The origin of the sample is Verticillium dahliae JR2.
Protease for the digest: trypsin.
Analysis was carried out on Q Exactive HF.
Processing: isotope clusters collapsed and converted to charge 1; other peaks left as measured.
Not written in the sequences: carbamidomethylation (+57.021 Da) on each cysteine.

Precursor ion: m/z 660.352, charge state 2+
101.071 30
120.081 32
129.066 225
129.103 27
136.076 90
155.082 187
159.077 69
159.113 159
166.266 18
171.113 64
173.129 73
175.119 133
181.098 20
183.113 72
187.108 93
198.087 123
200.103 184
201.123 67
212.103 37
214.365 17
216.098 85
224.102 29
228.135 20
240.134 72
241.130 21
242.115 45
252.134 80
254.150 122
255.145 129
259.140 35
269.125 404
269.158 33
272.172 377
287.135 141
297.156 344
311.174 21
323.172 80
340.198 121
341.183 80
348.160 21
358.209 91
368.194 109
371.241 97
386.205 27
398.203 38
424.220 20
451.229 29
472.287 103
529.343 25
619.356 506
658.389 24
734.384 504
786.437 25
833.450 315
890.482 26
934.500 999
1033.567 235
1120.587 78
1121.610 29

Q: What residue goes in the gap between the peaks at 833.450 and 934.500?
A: Here the gap is 101.050, a match for threonine (T) with its residue mass of 101.048.

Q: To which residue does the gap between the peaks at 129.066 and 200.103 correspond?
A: Observed 71.037, residue mass 71.037, matched to alanine (A).

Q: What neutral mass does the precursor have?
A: Result 1318.689 Da; calc: (m/z − 1.00728) × 2.

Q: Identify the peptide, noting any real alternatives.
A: AGASVTVDFTVPR
Probability correct: 0.99

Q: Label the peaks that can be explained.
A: a2 at 101.071 | immonium F at 120.081 | b2 at 129.066 | int(AS) at 159.077 | int(SV-CO) at 159.113 | int(VT-CO) at 173.129 | y1 at 175.119 | int(VT-H2O) at 183.113 | int(SV) at 187.108 | int(GAS-H2O) at 198.087 | b3 at 200.103 | int(VT) at 201.123 | int(GAS) at 216.098 | y2-NH3 at 255.145 | a4 at 259.140 | b4-H2O at 269.125 | y2 at 272.172 | b4 at 287.135 | a5 at 358.209 | b5-H2O at 368.194 | y3 at 371.241 | b5 at 386.205 | y4 at 472.287 | y5 at 619.356 | y6 at 734.384 | y7 at 833.450 | y8 at 934.500 | y9 at 1033.567

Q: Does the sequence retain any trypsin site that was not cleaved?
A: The peptide contains none.

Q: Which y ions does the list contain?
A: y1, y2, y3, y4, y5, y6, y7, y8 and y9.